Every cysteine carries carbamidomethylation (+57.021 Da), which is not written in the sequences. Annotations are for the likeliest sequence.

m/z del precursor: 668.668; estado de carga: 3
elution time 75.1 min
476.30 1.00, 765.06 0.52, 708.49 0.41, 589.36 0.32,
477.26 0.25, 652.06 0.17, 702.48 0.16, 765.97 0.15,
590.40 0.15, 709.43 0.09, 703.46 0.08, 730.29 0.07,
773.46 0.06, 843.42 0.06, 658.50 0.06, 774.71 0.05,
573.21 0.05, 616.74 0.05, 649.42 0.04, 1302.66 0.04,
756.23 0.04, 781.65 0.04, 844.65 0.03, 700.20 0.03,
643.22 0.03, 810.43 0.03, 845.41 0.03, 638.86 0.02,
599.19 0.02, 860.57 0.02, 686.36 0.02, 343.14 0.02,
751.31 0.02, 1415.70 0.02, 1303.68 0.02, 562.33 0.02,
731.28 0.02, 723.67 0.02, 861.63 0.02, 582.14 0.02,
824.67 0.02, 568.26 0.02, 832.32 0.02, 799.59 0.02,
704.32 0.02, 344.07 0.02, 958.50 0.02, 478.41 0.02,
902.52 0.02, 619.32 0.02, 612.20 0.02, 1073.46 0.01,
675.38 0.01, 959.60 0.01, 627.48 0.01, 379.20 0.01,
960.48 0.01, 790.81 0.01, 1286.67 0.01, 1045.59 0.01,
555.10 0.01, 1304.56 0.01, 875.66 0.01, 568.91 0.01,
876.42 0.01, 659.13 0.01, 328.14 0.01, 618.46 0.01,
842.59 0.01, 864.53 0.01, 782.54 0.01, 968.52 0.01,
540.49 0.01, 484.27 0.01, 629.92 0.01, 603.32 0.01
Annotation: 476.30 y_4; 589.36 y_5; 702.48 y_6; 773.46 y_7; 343.14 b_3; 599.19 b_5; 730.29 b_6; 843.42 b_7; 1302.66 b_12; 652.06 b_12^2; 1415.70 b_13; 708.49 b_13^2; 765.06 b_14^2; 477.26 y_4 iso1; 590.40 y_5 iso1; 731.28 b_6 iso1; 1303.68 b_12 iso1
Top candidate: NEVQQMLDSGEALIPGFR
Chance of being right: 0.99
Other contenders: none close
Modified residues: none | Molecular formula: C86H138N24O29S | Order taken from the database: N1-V3, D8-E11, P15-R18

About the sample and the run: The biological material was derived from Cutibacterium granulosum DSM 20700. Proteolysis: trypsin. For these measurements the instrument was Orbitrap Fusion Lumos and fragmentation was done by CID. MS2 resolution: low (0.5 m/z tolerance).